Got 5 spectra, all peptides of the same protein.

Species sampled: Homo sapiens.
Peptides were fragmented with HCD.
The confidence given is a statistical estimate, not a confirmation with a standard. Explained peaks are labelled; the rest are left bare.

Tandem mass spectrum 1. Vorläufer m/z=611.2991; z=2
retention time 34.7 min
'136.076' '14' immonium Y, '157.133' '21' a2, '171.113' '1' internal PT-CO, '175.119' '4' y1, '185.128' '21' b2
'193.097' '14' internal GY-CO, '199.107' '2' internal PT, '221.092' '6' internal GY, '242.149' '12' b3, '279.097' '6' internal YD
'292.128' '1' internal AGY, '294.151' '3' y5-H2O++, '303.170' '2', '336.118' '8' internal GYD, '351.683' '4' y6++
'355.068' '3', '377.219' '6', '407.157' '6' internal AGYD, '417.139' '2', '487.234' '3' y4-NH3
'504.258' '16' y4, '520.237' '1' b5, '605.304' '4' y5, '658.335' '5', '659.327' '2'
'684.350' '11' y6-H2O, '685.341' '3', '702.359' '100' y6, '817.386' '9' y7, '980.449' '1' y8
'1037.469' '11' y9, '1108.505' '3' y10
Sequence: LAGYDPTPTMR
Confidence in the match: 99%

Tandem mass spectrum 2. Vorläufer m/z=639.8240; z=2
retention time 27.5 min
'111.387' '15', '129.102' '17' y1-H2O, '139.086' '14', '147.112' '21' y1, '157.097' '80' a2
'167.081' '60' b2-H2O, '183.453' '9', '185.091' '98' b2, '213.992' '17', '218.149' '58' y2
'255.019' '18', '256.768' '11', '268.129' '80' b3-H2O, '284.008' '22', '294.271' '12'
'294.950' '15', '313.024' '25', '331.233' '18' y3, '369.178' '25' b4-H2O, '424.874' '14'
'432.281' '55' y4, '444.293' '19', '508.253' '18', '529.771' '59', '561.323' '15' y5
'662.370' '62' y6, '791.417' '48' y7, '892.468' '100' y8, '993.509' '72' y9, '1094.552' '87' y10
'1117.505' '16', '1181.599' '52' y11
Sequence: PSTTTETETIAK
Confidence in the match: 99%

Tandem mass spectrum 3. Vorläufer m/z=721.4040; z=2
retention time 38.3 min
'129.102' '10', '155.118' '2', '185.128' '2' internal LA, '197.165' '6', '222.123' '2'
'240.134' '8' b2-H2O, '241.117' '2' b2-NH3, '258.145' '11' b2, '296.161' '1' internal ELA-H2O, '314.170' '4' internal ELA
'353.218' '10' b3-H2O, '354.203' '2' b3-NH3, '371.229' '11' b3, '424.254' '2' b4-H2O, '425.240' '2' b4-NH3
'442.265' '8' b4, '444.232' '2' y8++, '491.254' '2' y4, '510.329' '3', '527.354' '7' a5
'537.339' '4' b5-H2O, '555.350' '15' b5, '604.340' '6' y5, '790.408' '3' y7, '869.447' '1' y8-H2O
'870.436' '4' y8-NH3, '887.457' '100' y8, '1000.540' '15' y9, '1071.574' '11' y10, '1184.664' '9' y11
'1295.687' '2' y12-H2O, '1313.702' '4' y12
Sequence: KELALPGELTQSR
Confidence in the match: 99%

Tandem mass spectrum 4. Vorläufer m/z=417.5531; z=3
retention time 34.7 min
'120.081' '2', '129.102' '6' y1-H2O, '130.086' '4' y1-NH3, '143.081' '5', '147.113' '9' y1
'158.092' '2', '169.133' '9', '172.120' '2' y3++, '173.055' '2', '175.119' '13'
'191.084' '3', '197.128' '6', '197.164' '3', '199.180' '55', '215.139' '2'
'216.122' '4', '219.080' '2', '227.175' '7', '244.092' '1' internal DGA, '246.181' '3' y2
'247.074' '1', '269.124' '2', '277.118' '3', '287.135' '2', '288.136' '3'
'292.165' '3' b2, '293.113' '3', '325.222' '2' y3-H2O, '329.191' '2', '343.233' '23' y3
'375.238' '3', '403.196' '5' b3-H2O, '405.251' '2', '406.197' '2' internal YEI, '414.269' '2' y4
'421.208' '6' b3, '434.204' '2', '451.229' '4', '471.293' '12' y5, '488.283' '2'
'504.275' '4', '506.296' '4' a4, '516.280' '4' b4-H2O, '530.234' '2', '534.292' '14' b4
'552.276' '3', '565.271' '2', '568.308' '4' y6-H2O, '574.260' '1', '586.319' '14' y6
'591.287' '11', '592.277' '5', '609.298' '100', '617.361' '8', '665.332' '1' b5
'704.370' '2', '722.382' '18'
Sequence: KYEIMDGAPVK
Confidence in the match: 99%

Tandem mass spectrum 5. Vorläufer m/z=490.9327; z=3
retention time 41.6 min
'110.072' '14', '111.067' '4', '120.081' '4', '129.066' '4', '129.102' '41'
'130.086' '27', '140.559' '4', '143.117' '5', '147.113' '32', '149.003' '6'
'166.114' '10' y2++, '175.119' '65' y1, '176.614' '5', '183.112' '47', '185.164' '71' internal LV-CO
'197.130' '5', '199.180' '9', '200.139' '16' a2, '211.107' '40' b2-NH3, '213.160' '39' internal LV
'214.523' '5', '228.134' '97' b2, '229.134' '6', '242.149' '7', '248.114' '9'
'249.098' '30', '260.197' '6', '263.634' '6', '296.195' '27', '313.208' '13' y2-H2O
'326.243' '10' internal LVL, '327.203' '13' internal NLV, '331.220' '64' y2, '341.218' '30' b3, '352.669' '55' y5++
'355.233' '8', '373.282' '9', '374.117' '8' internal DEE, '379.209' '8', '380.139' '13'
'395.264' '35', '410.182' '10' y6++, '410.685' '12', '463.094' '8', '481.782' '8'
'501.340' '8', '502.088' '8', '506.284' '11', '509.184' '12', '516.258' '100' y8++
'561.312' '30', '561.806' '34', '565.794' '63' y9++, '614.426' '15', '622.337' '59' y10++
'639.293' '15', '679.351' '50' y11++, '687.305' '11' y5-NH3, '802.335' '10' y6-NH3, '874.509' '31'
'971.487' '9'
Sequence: LNLVLVDEEDRR
Confidence in the match: 99%

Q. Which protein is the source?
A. Vacuolar protein sorting-associated protein 26A (VPS26A, O75436).

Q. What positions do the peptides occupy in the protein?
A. KELALPGELTQSR (93-105), PSTTTETETIAK (221-232), KYEIMDGAPVK (232-242), LAGYDPTPTMR (252-262), LNLVLVDEEDRR (274-285).

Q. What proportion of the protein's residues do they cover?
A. Covered: 58 of 327 residues = 18%.